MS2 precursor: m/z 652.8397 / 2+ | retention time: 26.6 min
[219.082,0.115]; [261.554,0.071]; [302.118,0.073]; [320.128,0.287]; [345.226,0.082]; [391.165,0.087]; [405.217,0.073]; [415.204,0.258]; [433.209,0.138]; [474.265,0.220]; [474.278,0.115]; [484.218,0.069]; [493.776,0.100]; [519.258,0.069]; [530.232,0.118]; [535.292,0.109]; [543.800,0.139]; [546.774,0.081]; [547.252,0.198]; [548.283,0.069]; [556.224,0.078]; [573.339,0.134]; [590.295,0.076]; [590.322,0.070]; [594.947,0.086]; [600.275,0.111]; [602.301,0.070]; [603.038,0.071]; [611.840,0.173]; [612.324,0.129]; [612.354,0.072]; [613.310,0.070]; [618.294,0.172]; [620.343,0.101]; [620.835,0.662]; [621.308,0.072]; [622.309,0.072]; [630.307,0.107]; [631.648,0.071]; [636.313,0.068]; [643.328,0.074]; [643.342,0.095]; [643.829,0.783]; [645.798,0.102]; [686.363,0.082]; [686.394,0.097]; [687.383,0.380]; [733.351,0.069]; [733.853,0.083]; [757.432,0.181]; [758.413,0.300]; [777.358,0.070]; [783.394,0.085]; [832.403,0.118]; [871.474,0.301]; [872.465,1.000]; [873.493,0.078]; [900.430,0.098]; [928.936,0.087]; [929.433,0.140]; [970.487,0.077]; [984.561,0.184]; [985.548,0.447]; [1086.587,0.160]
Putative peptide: M(+15.99)ATLNANVQ(+0.98)VAR, 90%
PTMs: oxidation on M1 and deamidation on Q9; Molecular formula: C53H93N17O19S; Calculated monoisotopic mass: 1303.6554 Da; Precursor mass error: +7.2 ppm; Protein: Elastase, neutrophil expressed (ELANE, G3MWP1); Residues: 126-137
Peak annotations: 872.465 y8, 643.829 prec-H2O 2+, 620.835 prec-CH4SO 2+, 985.548 y9, 687.383 y6, 758.413 y7, 320.128 b3, 415.204 b4-H2O, 474.265 y4, 547.252 b5, 618.294 b6, 1086.587 y10, 543.800 y10 2+, 433.209 b4, 573.339 y5, 530.232 b5-NH3, 219.082 b2, 600.275 b6-H2O, 535.292 y10-NH3 2+, 345.226 y3, 590.295 a6, 302.118 b3-H2O, 405.217 a4, 519.258 a5

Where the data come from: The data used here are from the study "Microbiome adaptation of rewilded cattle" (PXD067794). The sample was obtained from Bos taurus. Recorded for this sample: material: feces; setting: rewilded free-ranging herd, forest and coastal foraging; extract: microbial cell protein, in-gel tryptic digest. The peptides come from proteins digested with trypsin. Instrument = timsTOF Pro.